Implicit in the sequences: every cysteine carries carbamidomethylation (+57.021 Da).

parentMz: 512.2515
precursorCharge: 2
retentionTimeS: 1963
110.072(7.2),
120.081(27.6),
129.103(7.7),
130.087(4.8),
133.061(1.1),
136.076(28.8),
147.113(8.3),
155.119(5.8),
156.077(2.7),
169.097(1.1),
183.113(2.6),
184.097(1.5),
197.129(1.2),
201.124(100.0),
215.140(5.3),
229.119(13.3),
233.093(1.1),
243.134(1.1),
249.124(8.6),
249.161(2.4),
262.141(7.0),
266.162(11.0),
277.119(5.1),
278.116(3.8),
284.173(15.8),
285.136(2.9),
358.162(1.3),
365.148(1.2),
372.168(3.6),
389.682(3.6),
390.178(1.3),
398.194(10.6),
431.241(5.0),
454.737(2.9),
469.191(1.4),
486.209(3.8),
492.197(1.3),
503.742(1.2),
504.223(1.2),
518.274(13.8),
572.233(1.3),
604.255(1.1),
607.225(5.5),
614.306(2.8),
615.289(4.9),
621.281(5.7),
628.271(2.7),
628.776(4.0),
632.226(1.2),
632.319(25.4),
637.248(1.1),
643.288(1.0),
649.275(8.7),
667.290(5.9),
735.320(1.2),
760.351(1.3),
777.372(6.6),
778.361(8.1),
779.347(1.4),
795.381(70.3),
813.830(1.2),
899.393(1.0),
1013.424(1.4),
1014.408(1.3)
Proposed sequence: N[Deamidated]IYNSFHK
Estimated probability: 0.99
Close rivals: nothing close
PTMs: deamidation on N1
Formula: C47H66N12O14
Calculated mass: 1022.4821 Da
Explained intensity: 80%
Bonds covered: 7 of 7
Source protein: Sorting nexin-8 (SNX8, Q9Y5X2)
Protein's organism: Homo sapiens
Observed mass: 1022.488 Da
Residues the ladder does not order: none
Assigned peaks: 110.072 = immonium H, 120.081 = immonium F, 129.103 = y1-H2O, 130.087 = y1-NH3, 136.076 = immonium Y, 147.113 = y1, 201.124 = a2, 229.119 = b2, 266.162 = y2-H2O, 278.116 = int(YN), 284.173 = y2, 285.136 = int(FH), 365.148 = int(YNS), 372.168 = int(SFH), 389.682 = y6-NH3(2+), 398.194 = y6(2+), 431.241 = y3, 454.737 = y7(2+), 486.209 = int(NSFH), 503.742 = precursor-NH3(2+), 518.274 = y4, 614.306 = y5-H2O, 615.289 = y5-NH3, 632.319 = y5, 777.372 = y6-H2O, 778.361 = y6-NH3, 795.381 = y6

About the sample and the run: The origin of the sample is Homo sapiens. Enzymatic digestion was performed using trypsin. These are HCD spectra.